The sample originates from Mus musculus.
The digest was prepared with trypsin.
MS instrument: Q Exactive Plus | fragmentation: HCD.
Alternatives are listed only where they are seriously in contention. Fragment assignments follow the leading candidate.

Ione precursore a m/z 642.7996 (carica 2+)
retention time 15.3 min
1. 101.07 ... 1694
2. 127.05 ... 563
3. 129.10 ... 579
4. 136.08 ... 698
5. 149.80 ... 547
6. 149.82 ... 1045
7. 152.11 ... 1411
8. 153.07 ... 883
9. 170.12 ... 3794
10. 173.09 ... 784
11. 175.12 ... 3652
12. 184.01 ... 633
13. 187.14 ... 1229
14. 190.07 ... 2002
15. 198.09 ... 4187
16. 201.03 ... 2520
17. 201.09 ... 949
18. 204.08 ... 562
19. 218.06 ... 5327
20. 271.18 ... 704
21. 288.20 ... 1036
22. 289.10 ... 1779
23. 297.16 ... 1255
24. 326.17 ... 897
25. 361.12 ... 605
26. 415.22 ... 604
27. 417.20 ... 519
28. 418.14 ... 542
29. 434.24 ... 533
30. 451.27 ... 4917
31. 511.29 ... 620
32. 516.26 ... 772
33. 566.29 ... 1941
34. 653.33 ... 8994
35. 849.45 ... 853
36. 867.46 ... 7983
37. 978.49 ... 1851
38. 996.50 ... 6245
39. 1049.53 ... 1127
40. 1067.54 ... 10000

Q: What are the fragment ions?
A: [(1067.54, "y_8"), (653.33, "y_5"), (867.46, "y_6"), (996.50, "y_7"), (218.06, "b_2"), (451.27, "y_3"), (175.12, "y_1"), (190.07, "a_2"), (566.29, "y_4"), (978.49, "y_7-H2O"), (289.10, "b_3"), (1049.53, "y_8-H2O"), (288.20, "y_2"), (201.09, "int. AE"), (849.45, "y_6-H2O"), (173.09, "int. AE-CO"), (271.18, "y_2-NH3"), (136.08, "immonium Y"), (361.12, "int. C(cam)AE"), (415.22, "int. AEK(hib)"), (418.14, "b_4"), (434.24, "y_6^2+"), (417.20, "int. K(hib)SD")]

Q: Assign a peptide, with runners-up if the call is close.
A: GC(cam)AEK(hib)SDYIR
Probability correct: 90%
Other possibilities: none

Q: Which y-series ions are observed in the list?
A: y1, y2, y3, y4, y5, y6, y7 and y8.

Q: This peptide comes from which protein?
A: Mesencephalic astrocyte-derived neurotrophic factor (Manf, Q9CXI5), residues 150 to 159.